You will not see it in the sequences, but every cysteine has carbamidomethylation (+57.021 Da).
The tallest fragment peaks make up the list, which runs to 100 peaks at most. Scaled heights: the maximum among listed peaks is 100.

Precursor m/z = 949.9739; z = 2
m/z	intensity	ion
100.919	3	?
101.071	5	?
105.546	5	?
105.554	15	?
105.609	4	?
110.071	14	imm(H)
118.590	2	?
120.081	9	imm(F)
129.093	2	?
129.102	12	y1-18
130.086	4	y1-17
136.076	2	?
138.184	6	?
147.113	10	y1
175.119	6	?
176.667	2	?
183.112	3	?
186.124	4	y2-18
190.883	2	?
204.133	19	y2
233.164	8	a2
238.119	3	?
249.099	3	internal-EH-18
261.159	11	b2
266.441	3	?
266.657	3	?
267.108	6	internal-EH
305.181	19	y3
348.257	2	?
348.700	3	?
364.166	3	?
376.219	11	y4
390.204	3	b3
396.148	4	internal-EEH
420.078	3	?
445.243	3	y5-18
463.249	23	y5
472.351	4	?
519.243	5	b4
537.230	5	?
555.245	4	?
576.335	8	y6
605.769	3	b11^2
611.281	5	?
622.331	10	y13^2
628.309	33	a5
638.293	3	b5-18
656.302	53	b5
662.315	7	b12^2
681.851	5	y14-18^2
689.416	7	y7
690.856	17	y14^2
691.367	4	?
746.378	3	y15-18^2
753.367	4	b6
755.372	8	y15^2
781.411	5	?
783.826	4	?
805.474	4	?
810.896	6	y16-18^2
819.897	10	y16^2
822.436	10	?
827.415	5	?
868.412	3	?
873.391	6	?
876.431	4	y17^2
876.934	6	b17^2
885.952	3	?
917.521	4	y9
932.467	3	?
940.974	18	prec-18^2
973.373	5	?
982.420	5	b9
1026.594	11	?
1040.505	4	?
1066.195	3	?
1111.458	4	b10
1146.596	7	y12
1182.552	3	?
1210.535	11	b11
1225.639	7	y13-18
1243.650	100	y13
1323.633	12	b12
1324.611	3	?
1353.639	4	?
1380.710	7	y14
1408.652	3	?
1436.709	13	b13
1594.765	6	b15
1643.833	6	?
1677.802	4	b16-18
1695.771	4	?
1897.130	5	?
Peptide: FLEEHPGGDEVLLSATGK (confidence 99%)
PTMs: none
Theoretical neutral mass: 1897.9422 Da
Share of listed intensity explained: 74%
Bonds covered: 15 of 17
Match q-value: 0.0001
Protein: Cytochrome b5 heme-binding domain-containing protein (AXG93_2423s1080, A0A176VQE7)
Organism: Marchantia polymorpha
Neutral mass: 1897.933 Da

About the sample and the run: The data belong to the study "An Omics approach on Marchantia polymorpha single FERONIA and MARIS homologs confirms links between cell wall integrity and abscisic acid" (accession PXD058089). The analysed material came from Marchantia polymorpha. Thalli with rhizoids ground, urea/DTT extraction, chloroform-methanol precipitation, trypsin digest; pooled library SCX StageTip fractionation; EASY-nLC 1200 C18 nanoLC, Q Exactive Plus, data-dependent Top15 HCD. Experimental condition: run type: fraction series; material: thallus with rhizoids; pooled conditions: Tak-1, Tak-2, Mpfer-1, Mpmri-1; extract: strong cation exchange fractionation; fraction: SCX fraction 7. The protease used was trypsin. Mass spectrometer Q Exactive Plus, fragmentation HCD.